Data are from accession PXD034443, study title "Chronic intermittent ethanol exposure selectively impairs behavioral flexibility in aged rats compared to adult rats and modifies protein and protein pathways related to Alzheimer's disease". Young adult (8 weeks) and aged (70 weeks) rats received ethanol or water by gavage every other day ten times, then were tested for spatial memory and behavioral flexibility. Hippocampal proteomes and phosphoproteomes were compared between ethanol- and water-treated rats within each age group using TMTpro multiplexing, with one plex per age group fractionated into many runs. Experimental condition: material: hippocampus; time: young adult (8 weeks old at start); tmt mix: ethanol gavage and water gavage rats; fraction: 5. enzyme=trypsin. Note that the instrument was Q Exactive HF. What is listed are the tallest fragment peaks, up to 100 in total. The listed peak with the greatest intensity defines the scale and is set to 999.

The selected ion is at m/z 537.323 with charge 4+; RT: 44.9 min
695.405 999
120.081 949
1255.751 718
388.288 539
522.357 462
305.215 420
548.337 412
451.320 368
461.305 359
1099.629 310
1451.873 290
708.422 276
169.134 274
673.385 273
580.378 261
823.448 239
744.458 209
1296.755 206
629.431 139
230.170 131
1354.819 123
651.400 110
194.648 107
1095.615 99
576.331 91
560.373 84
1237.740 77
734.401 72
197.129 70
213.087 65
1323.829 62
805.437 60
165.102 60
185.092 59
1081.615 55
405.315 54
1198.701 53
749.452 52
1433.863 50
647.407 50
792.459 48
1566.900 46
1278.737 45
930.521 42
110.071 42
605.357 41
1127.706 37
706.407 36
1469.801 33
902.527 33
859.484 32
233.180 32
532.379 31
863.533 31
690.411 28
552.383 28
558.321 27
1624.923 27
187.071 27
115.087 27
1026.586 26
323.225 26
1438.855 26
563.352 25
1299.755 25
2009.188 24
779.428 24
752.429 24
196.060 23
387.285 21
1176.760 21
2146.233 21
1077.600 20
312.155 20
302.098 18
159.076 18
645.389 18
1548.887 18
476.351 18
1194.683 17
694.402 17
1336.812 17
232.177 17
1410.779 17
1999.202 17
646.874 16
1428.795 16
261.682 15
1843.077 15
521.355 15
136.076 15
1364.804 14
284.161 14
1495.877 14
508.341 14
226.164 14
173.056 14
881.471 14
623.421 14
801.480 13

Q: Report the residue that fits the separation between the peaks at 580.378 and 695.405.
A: Gap of 115.027 observed, consistent with residue mass 115.027 for aspartate (D).

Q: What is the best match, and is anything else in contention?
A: FK(tmtpro)DPVK(tmtpro)DGEAK(tmtpro)
Confidence in the match: confident, 99%

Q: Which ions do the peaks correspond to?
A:
451.320  y1+ +K(tmtpro)
226.164  y1++
522.357  y2+ +A
261.682  y2++
651.400  y3+ +E
708.422  y4+ +G
823.448  y5+ +D
1255.751  y6+ +K(tmtpro)
1354.819  y7+ +V
1451.873  y8+ +P
1566.900  y9+ +D
1999.202  y10+ +K(tmtpro)
580.378  b2+ +FK(tmtpro)
695.405  b3+ +D
792.459  b4+ +P
1323.829  b6+ +VK(tmtpro)
1438.855  b7+ +D
1495.877  b8+ +G
1624.923  b9+ +E
690.411  y4-H2O+
805.437  y5-H2O+
1237.740  y6-H2O+
1336.812  y7-H2O+
1433.863  y8-H2O+
1548.887  y9-H2O+
563.352  b2-NH3+
552.383  a2+
159.076  internal GE-CO
169.134  internal PV-CO
173.056  internal DG
185.092  internal DP-CO
187.071  internal GE
197.129  internal PV
213.087  internal DP
302.098  internal DGE
312.155  internal DPV
532.379  internal VK(tmtpro)
548.337  internal K(tmtpro)D
605.357  internal K(tmtpro)DG
629.431  internal PVK(tmtpro)
645.389  internal K(tmtpro)DP
647.407  internal VK(tmtpro)D
734.401  internal K(tmtpro)DGE
744.458  internal K(tmtpro)DPV
801.480  internal PVK(tmtpro)DG
930.521  internal PVK(tmtpro)DGE
120.081  immonium F
305.215  intact tag

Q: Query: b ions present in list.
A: b2, b3, b4, b6, b7, b8 and b9.